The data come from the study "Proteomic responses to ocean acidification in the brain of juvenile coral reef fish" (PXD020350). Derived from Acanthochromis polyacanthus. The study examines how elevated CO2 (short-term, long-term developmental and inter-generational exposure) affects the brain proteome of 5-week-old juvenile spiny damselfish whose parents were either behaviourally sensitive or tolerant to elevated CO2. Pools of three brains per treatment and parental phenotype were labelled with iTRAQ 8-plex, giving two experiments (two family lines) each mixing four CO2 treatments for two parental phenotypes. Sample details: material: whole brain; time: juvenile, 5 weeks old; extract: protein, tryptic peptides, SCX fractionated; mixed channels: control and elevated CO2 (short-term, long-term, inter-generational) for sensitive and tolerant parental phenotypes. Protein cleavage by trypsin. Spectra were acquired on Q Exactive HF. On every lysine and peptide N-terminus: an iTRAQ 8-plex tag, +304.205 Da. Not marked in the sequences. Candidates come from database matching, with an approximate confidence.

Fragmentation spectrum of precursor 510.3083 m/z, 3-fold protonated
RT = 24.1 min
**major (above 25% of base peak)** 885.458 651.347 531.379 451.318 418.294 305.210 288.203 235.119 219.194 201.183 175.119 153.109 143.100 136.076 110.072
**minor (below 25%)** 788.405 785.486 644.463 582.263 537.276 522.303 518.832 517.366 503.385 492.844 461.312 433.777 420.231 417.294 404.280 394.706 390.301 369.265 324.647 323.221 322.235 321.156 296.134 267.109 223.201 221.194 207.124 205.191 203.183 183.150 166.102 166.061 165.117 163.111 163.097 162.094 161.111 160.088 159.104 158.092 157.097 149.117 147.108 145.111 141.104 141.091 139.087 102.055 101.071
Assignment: LLLPHEAIYR (confidence 99%)
Mods: only the fixed ones
Chemical formula: C65[13C]7H117N18[15N]O17
Calculated monoisotopic mass: 1527.9080 Da
Mass error: -3.2 ppm
Cleavages seen: 7 of 9
Observed mass: 1527.903 Da
Order not fixed by the main ion series: A7-Y9
Peak labels:
mz,ion
175.119,y1
522.303,y4
651.347,y5
788.405,y6
394.706,y6²⁺
885.458,y7
418.294,b1
531.379,b2
644.463,b3
158.092,y1-NH3
321.156,y2-NH3
390.301,a1
503.385,a2
102.055,imm E
110.072,imm H
136.076,imm Y
305.210,whole tag